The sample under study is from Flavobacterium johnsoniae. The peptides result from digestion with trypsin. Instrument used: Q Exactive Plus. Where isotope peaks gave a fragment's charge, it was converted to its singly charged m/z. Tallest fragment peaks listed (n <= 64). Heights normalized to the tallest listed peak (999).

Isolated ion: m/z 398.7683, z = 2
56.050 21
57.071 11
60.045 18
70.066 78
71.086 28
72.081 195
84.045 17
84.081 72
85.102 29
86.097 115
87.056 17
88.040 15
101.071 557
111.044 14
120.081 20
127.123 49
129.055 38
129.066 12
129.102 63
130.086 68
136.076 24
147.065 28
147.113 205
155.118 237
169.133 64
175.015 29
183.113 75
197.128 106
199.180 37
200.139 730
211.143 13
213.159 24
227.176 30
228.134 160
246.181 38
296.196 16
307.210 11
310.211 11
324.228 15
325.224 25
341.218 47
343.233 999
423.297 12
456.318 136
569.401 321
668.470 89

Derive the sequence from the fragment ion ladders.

Precursor m/z 398.7683 at 2+ works out to 795.522 Da neutral mass.

y fragments, read from the C-terminus, starting with one water and one proton (19.018):
y1 147.113: +128.095 = K
y2 246.181: +99.068 = V
y3 343.233: +97.052 = P
y4 456.318: +113.085 = L/I
y5 569.401: +113.083 = L/I
y6 668.470: +99.069 = V
Intact peptide (MH+) less the final y ion: 128.06 = a gap that may be Q, or A + G (this step gives no order)

b series, read from the N-terminus, starting from a proton (1.007):
b 129.066: +128.059 = a gap that may be Q, or A + G (this step gives no order)
b 228.134: +99.068 = V
b 341.218: +113.084 = L/I

These singly charged ions give only part of the sequence: {128.059}VLLPVK. Mass does not tell L from I, so L stands for either.

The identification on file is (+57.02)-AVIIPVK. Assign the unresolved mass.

128.059: (+57.02)-A, 128.059 by calculation
Its calculated mass is 795.522 Da, and the precursor gives 795.522.

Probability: 90%
Fragment assignments: y3+ at 343.233, a2+ at 200.139, a1+ at 101.071, y5+ at 569.401, y1+ at 147.113, V immonium at 72.081, b2+ at 228.134, y4+ at 456.318, L/I immonium at 86.097, internal-PV at 197.128, y6+ at 668.470, P immonium at 70.066, K-NH3 immonium at 84.081, y1-NH3+ at 130.086, internal-PV-CO at 169.133, y1-H2O+ at 129.102, b3+ at 341.218, y2+ at 246.181, internal-II-CO at 199.180, internal-II at 227.176, y3-H2O+ at 325.224, internal-VI at 213.159, internal-IIP at 324.228, internal-IP at 211.143, internal-VIIP at 423.297, b1+ at 129.066, internal-IPV at 310.211